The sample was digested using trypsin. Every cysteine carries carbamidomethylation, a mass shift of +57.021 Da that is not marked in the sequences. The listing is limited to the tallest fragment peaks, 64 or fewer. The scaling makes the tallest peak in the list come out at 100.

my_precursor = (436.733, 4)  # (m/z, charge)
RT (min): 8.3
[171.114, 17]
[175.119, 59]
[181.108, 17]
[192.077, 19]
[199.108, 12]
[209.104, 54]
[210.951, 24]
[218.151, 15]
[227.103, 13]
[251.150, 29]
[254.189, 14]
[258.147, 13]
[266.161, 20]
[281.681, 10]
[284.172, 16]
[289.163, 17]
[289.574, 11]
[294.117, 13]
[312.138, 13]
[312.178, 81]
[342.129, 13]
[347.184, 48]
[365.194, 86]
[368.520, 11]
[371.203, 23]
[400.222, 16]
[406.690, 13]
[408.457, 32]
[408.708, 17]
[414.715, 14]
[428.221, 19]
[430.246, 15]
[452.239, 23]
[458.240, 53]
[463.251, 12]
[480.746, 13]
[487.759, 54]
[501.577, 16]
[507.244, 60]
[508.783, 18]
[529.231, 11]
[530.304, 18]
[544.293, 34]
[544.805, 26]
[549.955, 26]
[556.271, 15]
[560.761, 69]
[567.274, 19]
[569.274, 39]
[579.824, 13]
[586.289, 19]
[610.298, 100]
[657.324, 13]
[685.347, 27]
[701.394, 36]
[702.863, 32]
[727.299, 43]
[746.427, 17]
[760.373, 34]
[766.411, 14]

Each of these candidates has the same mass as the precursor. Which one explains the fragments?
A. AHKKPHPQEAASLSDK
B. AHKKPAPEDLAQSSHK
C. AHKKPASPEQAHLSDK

B
b and y ions that find a matching peak: 4 for A, 12 for B and 4 for C.

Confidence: very strong, 99%
Fragment matches: b2 209.104, b9 2+ 487.759, y4 458.240, y5-NH3 569.274, b10 2+ 544.293, y3 371.203, y2-H2O 266.161, y5 586.289, a2 181.108, int. LAQS 400.222, y2 284.172, b8 2+ 430.246, y10 2+ 556.271, b11 2+ 579.824, y6 657.324, int. PED 342.129, b5 2+ 281.681